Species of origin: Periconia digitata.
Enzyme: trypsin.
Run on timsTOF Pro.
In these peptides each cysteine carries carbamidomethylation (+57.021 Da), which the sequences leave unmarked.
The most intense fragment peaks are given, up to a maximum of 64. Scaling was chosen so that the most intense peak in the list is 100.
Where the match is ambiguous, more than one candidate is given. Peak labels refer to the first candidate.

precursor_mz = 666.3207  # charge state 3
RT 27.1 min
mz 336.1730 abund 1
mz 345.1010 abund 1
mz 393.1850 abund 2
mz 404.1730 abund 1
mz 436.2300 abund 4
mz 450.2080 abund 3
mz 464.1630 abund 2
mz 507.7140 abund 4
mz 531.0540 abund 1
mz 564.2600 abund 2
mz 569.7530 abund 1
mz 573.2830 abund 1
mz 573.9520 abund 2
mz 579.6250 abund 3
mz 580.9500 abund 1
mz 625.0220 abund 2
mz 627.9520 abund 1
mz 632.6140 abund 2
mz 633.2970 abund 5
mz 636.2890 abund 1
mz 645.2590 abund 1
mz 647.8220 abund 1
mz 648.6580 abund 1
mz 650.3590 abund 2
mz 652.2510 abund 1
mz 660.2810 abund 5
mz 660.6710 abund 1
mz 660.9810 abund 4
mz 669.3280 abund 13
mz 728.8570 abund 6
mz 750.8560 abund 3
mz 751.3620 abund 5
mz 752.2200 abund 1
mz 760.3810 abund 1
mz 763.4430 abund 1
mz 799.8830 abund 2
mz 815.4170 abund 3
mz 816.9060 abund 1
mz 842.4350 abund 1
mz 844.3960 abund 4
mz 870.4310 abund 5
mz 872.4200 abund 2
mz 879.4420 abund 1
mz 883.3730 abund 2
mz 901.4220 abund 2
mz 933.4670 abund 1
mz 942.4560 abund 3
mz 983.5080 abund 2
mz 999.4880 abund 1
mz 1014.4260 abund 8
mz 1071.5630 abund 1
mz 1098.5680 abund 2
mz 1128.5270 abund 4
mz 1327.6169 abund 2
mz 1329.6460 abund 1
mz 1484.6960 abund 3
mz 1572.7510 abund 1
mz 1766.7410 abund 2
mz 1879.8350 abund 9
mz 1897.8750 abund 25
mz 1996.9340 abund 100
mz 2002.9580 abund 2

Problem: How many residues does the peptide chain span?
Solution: 17 residues in total.

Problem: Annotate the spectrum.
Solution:
436.2300  y3
573.2830  y4
393.1850  y6(2+)
450.2080  y7(2+)
1014.4260  y8
507.7140  y8(2+)
564.2600  y9(2+)
669.3280  y11(2+)
750.8560  y12(2+)
1897.8750  y16
633.2970  y16(3+)
660.2810  b6
870.4310  b8
983.5080  b9
1327.6169  b12
1879.8350  y16-18
842.4350  a8
1996.9340  parent
345.1010  int(DND)
751.3620  y12(2+) M+1

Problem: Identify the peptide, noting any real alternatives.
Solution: VPNGEYPLIDNDPHFNR
Certainty: 99%